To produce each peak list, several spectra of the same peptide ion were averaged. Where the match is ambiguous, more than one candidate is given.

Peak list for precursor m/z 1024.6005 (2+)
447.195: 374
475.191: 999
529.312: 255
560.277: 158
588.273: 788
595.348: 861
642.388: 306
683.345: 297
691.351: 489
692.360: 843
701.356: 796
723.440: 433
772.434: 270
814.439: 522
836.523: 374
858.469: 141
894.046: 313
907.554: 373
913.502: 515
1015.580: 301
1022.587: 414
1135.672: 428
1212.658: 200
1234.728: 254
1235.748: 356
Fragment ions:
595.348,y5
723.440,y6
836.523,y7
907.554,y8
1022.587,y9
1135.672,y10
1234.728,y11
894.046,y16++
475.191,b4
588.273,b5
701.356,b6
814.439,b7
913.502,b8
1212.658,b11
683.345,b6-H2O
447.195,a4
560.277,a5
1015.580,p-H2O++
1235.748,y11 M+1
Peptide call: TC[+57.0215]NVILIVLDAIKPITHK [confident]
Backbone bonds with an ion: 11 of 17
Residues whose order the peaks leave open: T1-C2, N3-V4, P14-K18

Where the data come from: Sample from Zea mays. The method of fragmentation was CID.